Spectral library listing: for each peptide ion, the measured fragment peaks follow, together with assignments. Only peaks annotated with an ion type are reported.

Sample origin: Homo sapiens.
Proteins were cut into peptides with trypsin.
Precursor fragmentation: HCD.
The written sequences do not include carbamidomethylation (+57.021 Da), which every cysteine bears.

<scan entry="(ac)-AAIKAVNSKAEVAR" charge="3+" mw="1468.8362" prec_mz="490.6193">
<peak_mz>102.055 112.087 114.055 158.092 175.119 185.092 270.182 298.174 345.223 437.738 474.269 487.272 497.306 522.793 545.305 586.839 643.373 673.398 760.425 874.463 1044.575</peak_mz>
<rel_int>18 8 16 9 76 38 17 8 25 10 42 21 9 29 100 84 19 9 17 25 9</rel_int>
<label>"imm. E" "imm. R-NH3" "b1" "y1-NH3" "y1" "b2" "a3" "b3" "y3" "y8^2+" "y4" "y9^2+" "b5" "y10^2+" "y5" "y11^2+" "y12^2+" "y6" "y7" "y8" "y10"</label>
</scan>
Conf.: almost certain